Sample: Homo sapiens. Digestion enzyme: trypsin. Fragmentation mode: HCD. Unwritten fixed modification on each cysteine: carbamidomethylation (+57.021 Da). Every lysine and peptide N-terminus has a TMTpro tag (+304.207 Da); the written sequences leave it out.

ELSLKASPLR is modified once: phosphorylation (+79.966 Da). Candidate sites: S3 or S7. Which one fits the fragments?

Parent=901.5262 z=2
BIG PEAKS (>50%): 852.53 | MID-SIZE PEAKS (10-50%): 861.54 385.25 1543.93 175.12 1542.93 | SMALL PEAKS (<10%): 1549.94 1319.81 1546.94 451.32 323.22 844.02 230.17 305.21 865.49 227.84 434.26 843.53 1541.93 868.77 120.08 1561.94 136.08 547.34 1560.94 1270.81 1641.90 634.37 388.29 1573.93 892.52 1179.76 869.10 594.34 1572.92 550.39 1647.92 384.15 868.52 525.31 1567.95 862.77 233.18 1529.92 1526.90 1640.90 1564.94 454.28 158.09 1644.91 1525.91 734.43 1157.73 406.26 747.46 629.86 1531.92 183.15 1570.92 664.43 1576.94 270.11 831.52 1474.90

S7, not S3, is consistent with b3 at 634.37, b4 at 747.46 and b5 at 1179.76. Modified at S7: ELSLKAS[Phospho]PLR.

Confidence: 99%
Peak labels:
158.09 → y1-NH3
175.12 → y1
305.21 → tag ion
385.25 → y3
406.26 → a1
434.26 → b1
454.28 → y4-H3PO4
525.31 → y5-H3PO4
547.34 → b2
634.37 → b3
747.46 → b4
852.53 → p-H3PO4++
892.52 → p-H2O++
1157.73 → y8-H3PO4
1179.76 → b5
1270.81 → y9-H3PO4
1319.81 → b7-H3PO4